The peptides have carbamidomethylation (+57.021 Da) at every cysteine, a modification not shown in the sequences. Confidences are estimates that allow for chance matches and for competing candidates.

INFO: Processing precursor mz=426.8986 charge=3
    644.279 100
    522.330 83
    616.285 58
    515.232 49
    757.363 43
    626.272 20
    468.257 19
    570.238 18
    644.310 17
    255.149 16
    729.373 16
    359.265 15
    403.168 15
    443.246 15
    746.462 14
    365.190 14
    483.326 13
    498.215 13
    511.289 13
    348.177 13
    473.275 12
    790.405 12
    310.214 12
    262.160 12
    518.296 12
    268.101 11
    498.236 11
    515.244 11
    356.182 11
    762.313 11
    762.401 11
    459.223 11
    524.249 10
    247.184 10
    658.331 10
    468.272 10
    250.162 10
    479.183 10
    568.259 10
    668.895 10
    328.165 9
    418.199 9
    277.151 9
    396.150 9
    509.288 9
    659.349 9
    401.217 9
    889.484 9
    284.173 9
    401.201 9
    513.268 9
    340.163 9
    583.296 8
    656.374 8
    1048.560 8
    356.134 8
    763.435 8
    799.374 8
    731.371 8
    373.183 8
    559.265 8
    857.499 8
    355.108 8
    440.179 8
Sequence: GWRDELYLVK
Match confidence: 0.98
Molecular formula: C60H91N15O16 | Backbone bonds with an ion: 5 of 9 | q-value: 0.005 | Measured neutral mass: 1277.674 Da | Order not fixed by the main ion series: G1-W2, R3-D4, L8-K10
Marked peaks:
    644.279 100 "b5"
    522.330 83 "y4"
    616.285 58 "a5"
    515.232 49 "b4"
    757.363 43 "b6"
    626.272 20 "b5-H2O"
    468.257 19 "none"
    570.238 18 "none"
    644.310 17 "none"
    255.149 16 "none"
    729.373 16 "a6"
    359.265 15 "y3"
    403.168 15 "none"
    443.246 15 "none"
    746.462 14 "none"
    365.190 14 "none"
    483.326 13 "none"
    498.215 13 "b4-NH3"
    511.289 13 "none"
    348.177 13 "none"
    473.275 12 "none"
    790.405 12 "none"
    310.214 12 "none"
    262.160 12 "none"
    518.296 12 "y8++"
    268.101 11 "none"
    498.236 11 "none"
    515.244 11 "none"
    356.182 11 "none"
    762.313 11 "none"
    762.401 11 "none"
    459.223 11 "none"
    524.249 10 "none"
    247.184 10 "none"
    658.331 10 "none"
    468.272 10 "none"
    250.162 10 "none"
    479.183 10 "none"
    568.259 10 "none"
    668.895 10 "none"
    328.165 9 "none"
    418.199 9 "none"
    277.151 9 "none"
    396.150 9 "none"
    509.288 9 "y8-H2O++"
    659.349 9 "none"
    401.217 9 "none"
    889.484 9 "none"
    284.173 9 "none"
    401.201 9 "none"
    513.268 9 "none"
    340.163 9 "none"
    583.296 8 "none"
    656.374 8 "none"
    1048.560 8 "none"
    356.134 8 "none"
    763.435 8 "none"
    799.374 8 "none"
    731.371 8 "none"
    373.183 8 "none"
    559.265 8 "none"
    857.499 8 "none"
    355.108 8 "none"
    440.179 8 "none"

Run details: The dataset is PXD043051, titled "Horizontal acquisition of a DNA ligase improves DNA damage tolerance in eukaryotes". The sample was taken from Adineta vaga. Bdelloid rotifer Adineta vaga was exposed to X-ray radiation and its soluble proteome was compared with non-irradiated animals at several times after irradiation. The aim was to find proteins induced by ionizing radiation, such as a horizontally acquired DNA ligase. Recorded for this sample: material: whole animal soluble protein extract. Enzyme used for proteolysis: trypsin. Measured on timsTOF Pro.